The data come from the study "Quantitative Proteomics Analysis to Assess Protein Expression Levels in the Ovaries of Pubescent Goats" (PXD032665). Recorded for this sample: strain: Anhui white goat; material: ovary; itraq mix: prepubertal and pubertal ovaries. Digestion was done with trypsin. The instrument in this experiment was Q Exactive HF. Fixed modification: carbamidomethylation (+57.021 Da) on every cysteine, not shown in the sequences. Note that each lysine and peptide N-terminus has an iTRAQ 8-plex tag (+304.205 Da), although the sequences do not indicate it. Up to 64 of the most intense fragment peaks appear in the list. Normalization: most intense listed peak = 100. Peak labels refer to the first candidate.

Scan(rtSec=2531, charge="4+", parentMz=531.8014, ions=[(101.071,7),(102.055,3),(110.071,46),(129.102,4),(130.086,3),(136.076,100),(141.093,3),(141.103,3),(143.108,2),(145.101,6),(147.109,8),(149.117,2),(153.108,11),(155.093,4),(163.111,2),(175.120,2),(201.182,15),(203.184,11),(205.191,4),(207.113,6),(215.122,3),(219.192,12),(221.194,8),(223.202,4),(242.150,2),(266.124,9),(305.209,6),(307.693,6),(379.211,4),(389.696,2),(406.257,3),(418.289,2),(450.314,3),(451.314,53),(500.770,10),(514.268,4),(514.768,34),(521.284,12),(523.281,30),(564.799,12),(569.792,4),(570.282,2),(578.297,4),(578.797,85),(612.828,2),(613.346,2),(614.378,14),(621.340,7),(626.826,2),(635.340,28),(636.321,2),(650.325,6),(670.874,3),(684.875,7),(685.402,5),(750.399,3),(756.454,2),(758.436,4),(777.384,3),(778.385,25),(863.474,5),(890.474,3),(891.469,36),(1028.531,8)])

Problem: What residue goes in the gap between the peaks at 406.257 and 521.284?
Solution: For a gap of 115.027, the match is asparagine (N) with deamidation, with residue mass 115.027.

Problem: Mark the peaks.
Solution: 136.076 = imm Y; 578.797 = b7²⁺; 451.314 = y1; 110.071 = imm H; 891.469 = b5; 514.768 = b6²⁺; 635.340 = b8²⁺; 778.385 = b4; 614.378 = y2; 521.284 = b2; 266.124 = HQ internal; 1028.531 = b6; 101.071 = imm Q; 684.875 = b9²⁺; 307.693 = y2²⁺; 650.325 = b3; 305.209 = tag ion; 863.474 = a5; 569.792 = b7-H2O²⁺; 406.257 = b1; 102.055 = imm E; 570.282 = b7-NH3²⁺; 242.150 = QI internal; 756.454 = y4; 626.826 = b8-NH3²⁺

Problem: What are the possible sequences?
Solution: TN[+0.9840]EQIHQLVAAYK
ID confidence: 99%

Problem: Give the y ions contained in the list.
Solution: y1, y2 and y4.

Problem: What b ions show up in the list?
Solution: b1, b2, b3, b4, b5, b6, b7, b8 and b9.